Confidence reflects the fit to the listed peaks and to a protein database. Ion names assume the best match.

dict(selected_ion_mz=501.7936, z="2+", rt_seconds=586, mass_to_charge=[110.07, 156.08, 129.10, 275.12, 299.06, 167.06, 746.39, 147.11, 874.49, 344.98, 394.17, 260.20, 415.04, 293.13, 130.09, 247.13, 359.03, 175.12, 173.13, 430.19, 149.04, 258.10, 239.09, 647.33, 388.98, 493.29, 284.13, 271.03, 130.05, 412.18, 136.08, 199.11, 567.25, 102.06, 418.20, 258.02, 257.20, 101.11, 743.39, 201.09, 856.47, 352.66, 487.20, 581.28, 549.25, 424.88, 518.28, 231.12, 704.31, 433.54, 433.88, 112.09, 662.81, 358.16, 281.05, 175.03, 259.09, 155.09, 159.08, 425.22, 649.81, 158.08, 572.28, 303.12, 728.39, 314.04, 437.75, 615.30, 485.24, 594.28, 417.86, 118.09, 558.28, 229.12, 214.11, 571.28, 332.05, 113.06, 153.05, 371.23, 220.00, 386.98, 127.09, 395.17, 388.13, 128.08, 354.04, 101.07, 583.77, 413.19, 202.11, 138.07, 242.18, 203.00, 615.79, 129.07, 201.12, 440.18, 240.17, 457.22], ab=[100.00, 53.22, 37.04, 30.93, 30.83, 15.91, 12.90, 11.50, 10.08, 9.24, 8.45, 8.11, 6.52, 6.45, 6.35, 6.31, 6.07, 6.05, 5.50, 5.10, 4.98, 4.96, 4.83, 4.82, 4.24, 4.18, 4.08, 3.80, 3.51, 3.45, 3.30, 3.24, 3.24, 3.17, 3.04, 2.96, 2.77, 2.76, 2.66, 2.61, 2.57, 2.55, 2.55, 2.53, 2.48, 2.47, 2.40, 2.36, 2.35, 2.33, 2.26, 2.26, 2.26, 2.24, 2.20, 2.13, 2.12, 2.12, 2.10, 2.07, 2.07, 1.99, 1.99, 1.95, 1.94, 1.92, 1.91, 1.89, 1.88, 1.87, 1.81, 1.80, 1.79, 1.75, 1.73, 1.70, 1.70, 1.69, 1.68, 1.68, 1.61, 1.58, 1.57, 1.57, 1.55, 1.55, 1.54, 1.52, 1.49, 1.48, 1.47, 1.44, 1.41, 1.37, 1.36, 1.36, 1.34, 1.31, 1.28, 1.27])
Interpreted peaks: 147.11 (y(1) +K), 260.20 (y(2) +L), 518.28 (y(4) +EE), 647.33 (y(5) +E), 746.39 (y(6) +V), 874.49 (y(7) +K), 437.75 (y(7)++), 257.20 (b(2) +KK), 743.39 (b(6)), 856.47 (b(7) +L), 129.10 (y(1)-H2O), 130.09 (y(1)-NH3), 242.18 (y(2)-H2O), 371.23 (y(3)-H2O), 728.39 (y(6)-H2O), 240.17 (b(2)-NH3), 101.11 (a(1)), 493.29 (p-NH3++), 102.06 (imm E)
ID: KKVEEELK, good, 90%
Modifications: none; Chemical formula: C44H79N11O15; Theoretical neutral mass: 1001.5757 Da; Precursor error: -3.1 ppm; Intensity explained: 21%; Bonds covered: 6 of 7; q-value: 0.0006; Observed mass: 1001.573 Da; Order taken from the database: none

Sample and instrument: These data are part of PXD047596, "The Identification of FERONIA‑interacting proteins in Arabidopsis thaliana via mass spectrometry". Origin (species): Arabidopsis thaliana. The study aims to identify proteins that interact with the receptor-like kinase FERONIA in Arabidopsis thaliana. Proteins were immunoprecipitated from FER-GFP transgenic plants and compared with a GFP control pull-down by mass spectrometry. Protease for the digest: trypsin. Acquired on Q Exactive HF-X with HCD.